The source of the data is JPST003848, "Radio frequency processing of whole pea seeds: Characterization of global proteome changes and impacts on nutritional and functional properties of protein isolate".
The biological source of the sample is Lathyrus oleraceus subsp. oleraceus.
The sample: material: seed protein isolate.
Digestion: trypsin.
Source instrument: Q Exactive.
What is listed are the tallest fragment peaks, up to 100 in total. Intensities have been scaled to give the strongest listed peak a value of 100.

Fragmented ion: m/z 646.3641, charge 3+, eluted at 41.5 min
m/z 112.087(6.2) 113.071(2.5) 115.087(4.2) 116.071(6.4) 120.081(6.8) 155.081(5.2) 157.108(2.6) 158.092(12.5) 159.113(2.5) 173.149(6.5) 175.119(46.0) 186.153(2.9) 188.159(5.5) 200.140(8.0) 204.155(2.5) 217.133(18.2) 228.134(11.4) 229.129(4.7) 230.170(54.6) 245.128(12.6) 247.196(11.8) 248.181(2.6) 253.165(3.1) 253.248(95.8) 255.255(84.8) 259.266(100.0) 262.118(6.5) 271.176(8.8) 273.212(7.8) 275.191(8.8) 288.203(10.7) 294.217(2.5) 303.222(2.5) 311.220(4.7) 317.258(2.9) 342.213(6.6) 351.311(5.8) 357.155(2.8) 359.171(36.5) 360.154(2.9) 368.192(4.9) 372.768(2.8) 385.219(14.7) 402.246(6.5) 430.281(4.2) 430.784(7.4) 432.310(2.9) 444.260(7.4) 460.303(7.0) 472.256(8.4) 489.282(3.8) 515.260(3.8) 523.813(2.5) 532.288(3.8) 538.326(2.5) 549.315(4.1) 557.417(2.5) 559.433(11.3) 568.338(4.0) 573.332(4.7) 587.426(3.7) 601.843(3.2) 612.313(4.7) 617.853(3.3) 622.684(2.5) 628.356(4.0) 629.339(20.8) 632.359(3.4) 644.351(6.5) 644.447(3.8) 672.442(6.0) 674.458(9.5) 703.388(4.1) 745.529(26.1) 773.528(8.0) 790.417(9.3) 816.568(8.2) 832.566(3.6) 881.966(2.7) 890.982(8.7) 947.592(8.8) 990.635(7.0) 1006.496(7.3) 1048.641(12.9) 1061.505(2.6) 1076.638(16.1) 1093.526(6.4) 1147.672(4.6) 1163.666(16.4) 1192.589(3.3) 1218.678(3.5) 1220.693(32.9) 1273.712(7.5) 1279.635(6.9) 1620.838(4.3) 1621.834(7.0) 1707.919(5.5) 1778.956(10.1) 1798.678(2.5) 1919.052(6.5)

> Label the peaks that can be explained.
175.119 y1+ +R
288.203 y2+ +L
402.246 y3+ +N
549.315 y4+ +F
587.426 b1+ +[TMT6plex]-K[TMT6plex]
294.217 b1++
674.458 b2+ +S
773.528 b3+ +V
430.784 b4++ +S
947.592 b5+ +S
538.326 b6++ +Q
157.108 y1-H2O+
158.092 y1-NH3+
271.176 y2-NH3+
385.219 y3-NH3+
532.288 y4-NH3+
629.339 y5-NH3+
573.332 b7-NH3++
1273.712 b8-H2O+
559.433 a1+
745.529 a3+
359.171 PFN internal
472.256 PFNL internal
112.087 imm R-NH3
120.081 imm F
230.170 tag ion

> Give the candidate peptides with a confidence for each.
[TMT6plex]-K[TMT6plex]SVSSQSEPFNLR
Confidence: fairly confident, 90%
Other possibilities: -